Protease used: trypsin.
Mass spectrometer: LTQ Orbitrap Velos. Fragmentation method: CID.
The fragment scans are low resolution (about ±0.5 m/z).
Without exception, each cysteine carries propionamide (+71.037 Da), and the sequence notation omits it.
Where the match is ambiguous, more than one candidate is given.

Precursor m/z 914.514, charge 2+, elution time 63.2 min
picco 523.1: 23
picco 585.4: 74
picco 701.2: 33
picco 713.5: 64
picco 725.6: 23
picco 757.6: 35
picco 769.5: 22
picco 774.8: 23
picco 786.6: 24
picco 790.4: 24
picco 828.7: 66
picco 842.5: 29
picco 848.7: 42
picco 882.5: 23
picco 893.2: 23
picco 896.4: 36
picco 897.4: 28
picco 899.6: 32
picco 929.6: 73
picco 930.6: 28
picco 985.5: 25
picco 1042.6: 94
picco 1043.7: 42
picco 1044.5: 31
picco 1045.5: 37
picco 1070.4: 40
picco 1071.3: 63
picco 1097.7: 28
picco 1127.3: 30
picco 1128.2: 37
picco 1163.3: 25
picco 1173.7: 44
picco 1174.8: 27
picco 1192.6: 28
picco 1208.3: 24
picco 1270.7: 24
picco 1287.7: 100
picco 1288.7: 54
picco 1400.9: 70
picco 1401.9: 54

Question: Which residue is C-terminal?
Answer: It is lysine (K).

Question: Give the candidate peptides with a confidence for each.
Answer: TAAAILNMLSEKPEVLK
ID confidence: 0.99
Other possibilities: nothing close

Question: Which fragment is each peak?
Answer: 1287.7 y_11, 1042.6 y_9, 585.4 y_5, 929.6 y_8, 1400.9 y_12, 828.7 y_15++, 713.5 y_6, 1401.9 y_12 isotope, 1288.7 y_11 isotope, 1173.7 y_10, 1043.7 y_9 isotope, 757.6 y_13++, 701.2 y_12++, 899.6 b_9, 842.5 y_7, 930.6 y_8 isotope, 1097.7 b_11-H2O, 1174.8 y_10 isotope, 1270.7 y_11-NH3, 786.6 b_8, 882.5 b_9-NH3, 769.5 b_8-NH3

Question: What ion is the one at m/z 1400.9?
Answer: m/z 1400.9 = y_12; the last 12 residues (LNMLSEKPEVLK), charge 1+.